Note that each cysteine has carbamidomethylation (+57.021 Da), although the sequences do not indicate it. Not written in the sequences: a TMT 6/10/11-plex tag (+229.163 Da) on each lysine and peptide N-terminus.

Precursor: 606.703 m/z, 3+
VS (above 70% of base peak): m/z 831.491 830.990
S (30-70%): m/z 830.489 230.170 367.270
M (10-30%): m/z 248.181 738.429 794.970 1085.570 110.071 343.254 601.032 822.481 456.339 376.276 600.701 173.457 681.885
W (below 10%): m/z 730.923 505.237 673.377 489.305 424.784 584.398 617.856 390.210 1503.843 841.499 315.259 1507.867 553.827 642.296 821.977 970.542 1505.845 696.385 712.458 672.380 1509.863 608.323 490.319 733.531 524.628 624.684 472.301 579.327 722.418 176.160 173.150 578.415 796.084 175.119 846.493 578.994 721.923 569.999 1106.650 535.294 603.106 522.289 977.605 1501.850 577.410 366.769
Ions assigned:
- 230.170: cleaved tag
- 367.270: y2(2+)
- 738.429: y8(2+)
- 1085.570: b7
- 343.254: b1
- 601.032: parent-17(3+)
- 456.339: b2
- 376.276: y1
- 600.701: parent-18(3+)
- 681.885: y7(2+)
- 673.377: y7-17(2+)
- 489.305: y4(2+)
- 424.784: y3(2+)
- 584.398: b3
- 617.856: y6(2+)
- 841.499: b5
- 315.259: a1
- 553.827: y5(2+)
- 970.542: b6
- 712.458: b4
- 733.531: y2
- 722.418: b8(2+) isotope
- 721.923: b8(2+)
- 1106.650: y5
- 977.605: y4
Peptide: LLQQEEDKK
Certainty: very high, 99%
Close rivals: n/a
Formula: C72[13C]12H143N16[15N]3O24
Calculated monoisotopic mass: 1817.0867 Da
Explained intensity: 38%
Protein match: Cytoplasmic dynein 2 heavy chain 1 (DYNC2H1, Q8NCM8)
Precursor neutral mass: 1817.087 Da

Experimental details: The sample analysed here came from Homo sapiens. Recorded for this sample: material: sperm from semen; clinical group: normal. Peptides were generated by digestion with trypsin. The peptide ions were fragmented by HCD; the mass spectrometer was Orbitrap Fusion.